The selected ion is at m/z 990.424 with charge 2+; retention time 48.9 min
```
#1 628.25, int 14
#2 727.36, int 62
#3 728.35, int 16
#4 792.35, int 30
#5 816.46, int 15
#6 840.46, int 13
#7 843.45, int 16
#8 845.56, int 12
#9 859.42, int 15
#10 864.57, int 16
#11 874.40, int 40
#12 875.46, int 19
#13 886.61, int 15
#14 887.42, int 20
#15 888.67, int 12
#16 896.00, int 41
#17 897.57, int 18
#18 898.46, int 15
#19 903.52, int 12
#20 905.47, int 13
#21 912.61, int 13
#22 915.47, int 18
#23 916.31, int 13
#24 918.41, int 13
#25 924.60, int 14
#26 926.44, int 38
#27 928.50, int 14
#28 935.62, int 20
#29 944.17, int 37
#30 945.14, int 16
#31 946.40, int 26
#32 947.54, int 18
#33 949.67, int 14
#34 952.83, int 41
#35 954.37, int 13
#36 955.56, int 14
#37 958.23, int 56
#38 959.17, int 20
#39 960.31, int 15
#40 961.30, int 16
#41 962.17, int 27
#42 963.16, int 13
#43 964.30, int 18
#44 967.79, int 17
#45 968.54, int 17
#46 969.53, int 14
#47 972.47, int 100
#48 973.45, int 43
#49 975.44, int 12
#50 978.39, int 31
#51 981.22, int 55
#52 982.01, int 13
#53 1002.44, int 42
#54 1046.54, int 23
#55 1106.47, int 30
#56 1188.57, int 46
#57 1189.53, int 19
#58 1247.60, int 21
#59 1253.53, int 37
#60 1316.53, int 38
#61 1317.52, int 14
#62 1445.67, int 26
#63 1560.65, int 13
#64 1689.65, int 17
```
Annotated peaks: 727.36 (b6) | 981.22 (p-H2O++) | 1188.57 (b9) | 1002.44 (b8) | 896.00 (b14++) | 952.83 (b15++) | 874.40 (b7) | 1316.53 (b10) | 1253.53 (y10) | 978.39 (y8) | 792.35 (y7) | 1106.47 (y9) | 1445.67 (b11) | 875.46 (b7 iso1) | 1189.53 (b9 iso1) | 1689.65 (b13) | 728.35 (b6 iso1) | 1317.52 (b10 iso1) | 628.25 (b5) | 1560.65 (b12) | 845.56 (b13++)
Top candidate: DIHDFVFQWQEDETNG
Posterior probability: 0.99
Formula: C88H118N22O31
Explained intensity: 42%
Measured neutral mass: 1978.833 Da
Cleavage: one end was not made by the enzyme

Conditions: Sample conditions: run type: standard; material: synthetic tryptic peptide pool. The spectra come from Orbitrap Fusion ETD, and fragmentation was by CID. Expect fragment mass errors of up to 0.5 m/z. Source: synthetic peptides.